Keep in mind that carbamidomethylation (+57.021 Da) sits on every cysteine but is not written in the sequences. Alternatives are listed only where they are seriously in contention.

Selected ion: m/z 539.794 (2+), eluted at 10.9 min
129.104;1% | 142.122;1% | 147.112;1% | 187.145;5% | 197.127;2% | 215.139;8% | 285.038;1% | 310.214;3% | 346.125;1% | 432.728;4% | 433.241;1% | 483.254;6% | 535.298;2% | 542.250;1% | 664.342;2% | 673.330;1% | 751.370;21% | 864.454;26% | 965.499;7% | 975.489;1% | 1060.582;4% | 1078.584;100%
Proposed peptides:
- LTISEEMKK [firm, 99%]
Explained intensity: 95% | Observed mass: 1077.573 Da
Matched peaks: 129.10 is y1-18 | 147.11 is y1 | 187.15 is a2 | 197.13 is b2-18 | 215.14 is b2 | 310.21 is b3-18 | 346.13 is int SEE | 432.73 is y7^2 | 483.25 is y8^2 | 535.30 is y4 | 664.34 is y5 | 673.33 is b6 | 751.37 is y6 | 864.45 is y7 | 965.50 is y8 | 1078.58 is p

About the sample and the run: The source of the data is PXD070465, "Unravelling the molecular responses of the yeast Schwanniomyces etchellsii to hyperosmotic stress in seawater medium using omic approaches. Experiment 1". Conditions of this sample: organism: Schwanniomyces etchellsii; strain: CECT 11406; material: yeast cells. Enzymatic digestion was performed using trypsin. The experiment used TripleTOF 6600+ as its mass spectrometer.